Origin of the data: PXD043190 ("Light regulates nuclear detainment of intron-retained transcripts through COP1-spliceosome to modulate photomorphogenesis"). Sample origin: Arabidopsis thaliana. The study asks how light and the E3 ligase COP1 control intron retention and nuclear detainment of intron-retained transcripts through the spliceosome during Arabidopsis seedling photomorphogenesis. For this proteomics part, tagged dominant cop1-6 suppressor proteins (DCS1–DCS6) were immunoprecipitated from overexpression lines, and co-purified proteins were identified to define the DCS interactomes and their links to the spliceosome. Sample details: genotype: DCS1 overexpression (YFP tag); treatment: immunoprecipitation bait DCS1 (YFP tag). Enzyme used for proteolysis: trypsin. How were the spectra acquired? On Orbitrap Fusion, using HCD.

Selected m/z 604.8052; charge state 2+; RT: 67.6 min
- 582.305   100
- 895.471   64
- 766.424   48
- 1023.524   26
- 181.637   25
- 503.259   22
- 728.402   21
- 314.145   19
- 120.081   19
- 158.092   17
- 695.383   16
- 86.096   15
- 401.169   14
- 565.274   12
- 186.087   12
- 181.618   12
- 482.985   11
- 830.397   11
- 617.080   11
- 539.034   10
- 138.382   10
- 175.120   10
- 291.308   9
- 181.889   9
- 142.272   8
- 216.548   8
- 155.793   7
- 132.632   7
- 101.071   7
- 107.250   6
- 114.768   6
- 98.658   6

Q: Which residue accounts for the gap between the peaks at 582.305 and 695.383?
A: The interval measures 113.078 and matches leucine or isoleucine (L/I), residue mass 113.084.

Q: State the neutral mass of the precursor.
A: First m/z − 1.00728, then × 2: 1207.596 Da.

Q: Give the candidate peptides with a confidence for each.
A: NAQEAIPYFR (prob. 99%)

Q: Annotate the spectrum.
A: {"imm(L/I)": 86.096, "imm(Q)": 101.071, "imm(F)": 120.081, "a2": 158.092, "y1": 175.120, "b2": 186.087, "b3": 314.145, "y8-H2O²⁺": 503.259, "y4-NH3": 565.274, "y4": 582.305, "y5": 695.383, "y6": 766.424, "y7": 895.471, "y8": 1023.524}

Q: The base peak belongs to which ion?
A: The peak at m/z 582.305 belongs to y4, i.e. the last 4 residues (PYFR), charge 1+.

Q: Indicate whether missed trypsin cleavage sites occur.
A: Zero missed sites.

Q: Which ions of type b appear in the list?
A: b2 and b3.

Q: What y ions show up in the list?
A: y1, y4, y5, y6, y7 and y8.